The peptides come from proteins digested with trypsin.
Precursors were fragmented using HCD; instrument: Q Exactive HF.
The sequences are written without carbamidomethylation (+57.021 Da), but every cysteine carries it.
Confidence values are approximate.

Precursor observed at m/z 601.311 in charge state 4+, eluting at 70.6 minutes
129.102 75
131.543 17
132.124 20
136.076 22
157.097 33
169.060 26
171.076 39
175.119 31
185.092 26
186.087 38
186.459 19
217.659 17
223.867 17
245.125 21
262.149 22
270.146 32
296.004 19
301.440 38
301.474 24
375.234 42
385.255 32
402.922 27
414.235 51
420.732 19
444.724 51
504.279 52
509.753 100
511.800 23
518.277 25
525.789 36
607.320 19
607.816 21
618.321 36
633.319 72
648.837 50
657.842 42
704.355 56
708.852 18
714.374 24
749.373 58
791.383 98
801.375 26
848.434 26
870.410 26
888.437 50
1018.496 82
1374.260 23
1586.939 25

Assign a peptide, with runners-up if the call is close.
AKGPSREPQVYTLSPSAEELSR
Confidence: firm, 98%

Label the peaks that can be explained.
- y1, 175.12
- y2, 262.15
- y3, 375.23
- y4, 504.28
- y5, 633.32
- y6, 704.36
- y7, 791.38
- y8, 888.44
- y8++, 444.72
- b10++, 525.79
- b11++, 607.32
- b12++, 657.84
- b13++, 714.37
- y2-NH3, 245.13
- b12-H2O++, 648.84
- Imm-Y, 136.08

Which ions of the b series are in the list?
b10, b11, b12 and b13.

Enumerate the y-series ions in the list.
y1, y2, y3, y4, y5, y6, y7 and y8.

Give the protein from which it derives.
Ig-like domain-containing protein (A0A8D0T8I9), residues 387 to 408; it is shared, with other genes numbering 5.